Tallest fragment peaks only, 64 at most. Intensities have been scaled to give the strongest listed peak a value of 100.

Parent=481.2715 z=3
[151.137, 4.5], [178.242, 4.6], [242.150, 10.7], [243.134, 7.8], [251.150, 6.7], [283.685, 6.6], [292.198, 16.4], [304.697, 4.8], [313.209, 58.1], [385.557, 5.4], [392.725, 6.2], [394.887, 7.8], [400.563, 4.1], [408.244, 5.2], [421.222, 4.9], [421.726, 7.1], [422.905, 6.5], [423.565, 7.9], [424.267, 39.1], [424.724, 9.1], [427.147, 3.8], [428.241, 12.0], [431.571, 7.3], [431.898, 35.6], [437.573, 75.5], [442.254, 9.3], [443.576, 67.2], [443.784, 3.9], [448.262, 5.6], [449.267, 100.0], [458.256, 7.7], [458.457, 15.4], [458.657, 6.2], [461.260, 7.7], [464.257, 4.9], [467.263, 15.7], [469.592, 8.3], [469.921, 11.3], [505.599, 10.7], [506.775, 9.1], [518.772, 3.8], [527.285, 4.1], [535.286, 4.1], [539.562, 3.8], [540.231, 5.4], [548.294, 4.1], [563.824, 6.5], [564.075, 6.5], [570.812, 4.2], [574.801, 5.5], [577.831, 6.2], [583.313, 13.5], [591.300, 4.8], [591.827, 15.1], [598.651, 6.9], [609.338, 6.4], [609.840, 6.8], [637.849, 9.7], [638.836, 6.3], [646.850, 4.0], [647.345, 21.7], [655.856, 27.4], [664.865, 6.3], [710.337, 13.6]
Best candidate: RRRREEEGLQL
ID confidence: weak, 50%
Runners-up: RRRREEEGIQL [weak, 50%]
The I/L forms fit the peaks equally well.
Neutral mass: 1440.793 Da
What each peak is, assuming the first: {"y2-18": 242.150, "y2-17": 243.134, "b4-17^2": 304.697, "b2": 313.209, "b6^2": 442.254, "b7^2": 506.775, "b8^2": 535.286, "b9-17^2": 583.313, "b9^2": 591.827, "b10-18^2": 646.850, "b10-17^2": 647.345, "b10^2": 655.856}

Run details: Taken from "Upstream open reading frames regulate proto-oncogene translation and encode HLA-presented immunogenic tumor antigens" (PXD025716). Sample origin: Homo sapiens. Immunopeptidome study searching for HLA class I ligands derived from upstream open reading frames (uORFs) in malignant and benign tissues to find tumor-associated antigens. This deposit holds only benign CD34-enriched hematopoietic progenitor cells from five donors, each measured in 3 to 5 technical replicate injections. Sample conditions: material: CD34-enriched hematopoietic progenitor cells from mobilized blood; clinical group: benign (no hematological malignancy); extract: HLA class I peptides (W6/32 immunoaffinity); method: nano-LC-MS/MS, Orbitrap Fusion Lumos, CID, positive. The samples were not digested with a protease. How were the ions fragmented? By CID.